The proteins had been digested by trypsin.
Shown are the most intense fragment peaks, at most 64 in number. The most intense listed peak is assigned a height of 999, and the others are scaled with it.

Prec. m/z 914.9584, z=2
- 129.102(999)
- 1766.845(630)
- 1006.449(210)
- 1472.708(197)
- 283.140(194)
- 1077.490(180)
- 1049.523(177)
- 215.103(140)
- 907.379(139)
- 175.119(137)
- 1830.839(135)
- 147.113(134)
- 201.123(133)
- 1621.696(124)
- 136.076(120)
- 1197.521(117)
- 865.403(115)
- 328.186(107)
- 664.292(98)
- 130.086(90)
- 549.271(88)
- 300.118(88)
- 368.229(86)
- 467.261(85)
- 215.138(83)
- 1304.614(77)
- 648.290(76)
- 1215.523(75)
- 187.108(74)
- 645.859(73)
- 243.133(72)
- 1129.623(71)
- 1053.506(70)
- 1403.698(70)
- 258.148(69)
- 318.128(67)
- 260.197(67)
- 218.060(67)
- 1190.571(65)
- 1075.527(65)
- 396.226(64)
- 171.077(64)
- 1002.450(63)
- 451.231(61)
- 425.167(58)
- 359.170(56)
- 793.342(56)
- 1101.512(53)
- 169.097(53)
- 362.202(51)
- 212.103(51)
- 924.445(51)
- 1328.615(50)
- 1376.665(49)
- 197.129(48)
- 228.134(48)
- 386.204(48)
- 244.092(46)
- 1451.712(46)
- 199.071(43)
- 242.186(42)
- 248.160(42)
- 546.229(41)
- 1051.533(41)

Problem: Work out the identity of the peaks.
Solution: 147.113 -> y1, 260.197 -> y2, 549.271 -> y4, 664.292 -> y5, 793.342 -> y6, 907.379 -> y7, 1006.449 -> y8, 1077.490 -> y9, 1190.571 -> y10, 1304.614 -> y11, 1472.708 -> y13, 129.102 -> y1-H2O, 130.086 -> y1-NH3, 242.186 -> y2-H2O, 201.123 -> a2, 283.140 -> internal PAN, 396.226 -> internal PANI, 467.261 -> internal PANIA

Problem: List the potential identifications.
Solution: DLKPANIAVNEDC[+57.0215]ELK - very high

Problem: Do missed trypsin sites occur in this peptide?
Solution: Zero missed sites.

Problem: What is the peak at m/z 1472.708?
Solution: m/z 1472.708 is y13: the last 13 residues (PANIAVNEDCELK), charge 1+.